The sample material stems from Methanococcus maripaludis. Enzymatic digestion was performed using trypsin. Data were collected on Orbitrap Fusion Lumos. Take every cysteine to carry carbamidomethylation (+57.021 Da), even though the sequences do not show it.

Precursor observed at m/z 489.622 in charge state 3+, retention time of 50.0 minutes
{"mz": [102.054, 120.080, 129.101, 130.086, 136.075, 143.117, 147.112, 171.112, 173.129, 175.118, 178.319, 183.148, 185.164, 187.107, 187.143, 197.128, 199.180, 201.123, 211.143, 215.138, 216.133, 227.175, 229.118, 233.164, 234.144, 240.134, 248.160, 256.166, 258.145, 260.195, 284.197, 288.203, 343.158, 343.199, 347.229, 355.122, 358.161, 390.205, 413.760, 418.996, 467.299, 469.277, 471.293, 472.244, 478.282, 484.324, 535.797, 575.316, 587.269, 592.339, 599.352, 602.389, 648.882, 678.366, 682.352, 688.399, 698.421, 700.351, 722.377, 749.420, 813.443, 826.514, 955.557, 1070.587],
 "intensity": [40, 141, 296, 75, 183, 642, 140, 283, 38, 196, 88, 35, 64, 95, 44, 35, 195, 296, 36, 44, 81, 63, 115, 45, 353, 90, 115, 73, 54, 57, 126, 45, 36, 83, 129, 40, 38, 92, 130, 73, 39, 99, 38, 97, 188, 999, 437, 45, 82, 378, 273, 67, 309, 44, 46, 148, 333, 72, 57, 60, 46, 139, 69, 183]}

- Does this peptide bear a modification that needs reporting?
  No, nothing to report.

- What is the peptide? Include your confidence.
  AVILDEKVDPVIR [99%]

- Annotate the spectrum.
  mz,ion
484.324,y(4)
143.117,a(2)
535.797,y(9)(2+)
592.339,y(10)(2+)
698.421,y(6)
648.882,y(11)(2+)
201.123,internal-LD-CO
171.112,b(2)
599.352,y(5)
175.118,y(1)
199.180,internal-IL-CO
478.282,y(8)(2+)
1070.587,y(9)
826.514,y(7)
413.760,y(7)(2+)
284.197,b(3)
229.118,internal-LD
469.277,y(8)-H2O(2+)
472.244,internal-DEKV
240.134,internal-EK-H2O
343.199,internal-KVD
955.557,y(8)
227.175,internal-IL
258.145,internal-EK
288.203,y(2)
102.054,Imm-E
467.299,y(4)-NH3
358.161,internal-LDE
197.128,internal-PV

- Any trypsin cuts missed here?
  It contains 1, located after K7.

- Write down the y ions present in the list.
  y1, y2, y4, y5, y6, y7, y8, y9, y10 and y11.

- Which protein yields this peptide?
  A-type ATP synthase subunit I (HNP85_000746, A0A8T4CL03), residues 11 to 23; the same sequence is also encoded elsewhere (other genes: 9).